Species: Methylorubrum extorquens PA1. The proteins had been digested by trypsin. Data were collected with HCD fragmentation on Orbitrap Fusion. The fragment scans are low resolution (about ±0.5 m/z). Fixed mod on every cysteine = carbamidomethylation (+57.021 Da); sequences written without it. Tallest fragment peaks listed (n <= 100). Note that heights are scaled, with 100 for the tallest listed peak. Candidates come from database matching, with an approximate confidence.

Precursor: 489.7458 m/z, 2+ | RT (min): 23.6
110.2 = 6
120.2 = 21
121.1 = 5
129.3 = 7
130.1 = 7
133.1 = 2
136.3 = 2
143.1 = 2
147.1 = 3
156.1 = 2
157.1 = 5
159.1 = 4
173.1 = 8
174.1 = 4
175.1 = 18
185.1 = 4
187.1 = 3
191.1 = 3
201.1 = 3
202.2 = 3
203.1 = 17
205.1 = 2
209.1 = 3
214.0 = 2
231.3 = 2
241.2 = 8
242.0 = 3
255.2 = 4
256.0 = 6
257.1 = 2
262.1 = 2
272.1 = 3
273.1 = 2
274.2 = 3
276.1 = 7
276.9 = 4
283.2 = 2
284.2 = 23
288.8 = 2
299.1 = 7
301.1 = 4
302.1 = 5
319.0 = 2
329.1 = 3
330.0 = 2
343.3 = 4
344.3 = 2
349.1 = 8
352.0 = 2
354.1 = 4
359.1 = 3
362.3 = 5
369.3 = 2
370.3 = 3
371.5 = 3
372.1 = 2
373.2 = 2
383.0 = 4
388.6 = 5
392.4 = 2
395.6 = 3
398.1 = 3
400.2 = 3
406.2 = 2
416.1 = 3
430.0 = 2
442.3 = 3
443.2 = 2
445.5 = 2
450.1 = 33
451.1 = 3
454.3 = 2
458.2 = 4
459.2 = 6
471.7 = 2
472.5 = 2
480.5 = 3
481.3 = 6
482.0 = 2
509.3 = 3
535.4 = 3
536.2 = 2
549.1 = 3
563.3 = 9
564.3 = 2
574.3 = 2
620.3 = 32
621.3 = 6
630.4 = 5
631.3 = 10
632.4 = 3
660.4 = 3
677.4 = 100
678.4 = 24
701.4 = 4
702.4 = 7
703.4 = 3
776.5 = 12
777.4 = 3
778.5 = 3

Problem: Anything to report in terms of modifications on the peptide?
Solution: The answer is no.

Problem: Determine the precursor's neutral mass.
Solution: 977.477 Da, from (m/z − 1.00728) × 2.

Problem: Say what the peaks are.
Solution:
262.1	y2
349.1	y3
450.1	y4
563.3	y5
620.3	y6
677.4	y7
776.5	y8
203.1	b2
302.1	b3
359.1	b4
416.1	b5
630.4	b7
157.1	y1-H2O
185.1	b2-H2O
284.2	b3-H2O
274.2	a3
175.1	y1 or a2
451.1	y4 isotope
564.3	y5 isotope
621.3	y6 isotope
678.4	y7 isotope
777.4	y8 isotope

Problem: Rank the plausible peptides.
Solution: DSVGGITSSR
Assignment confidence: 0.99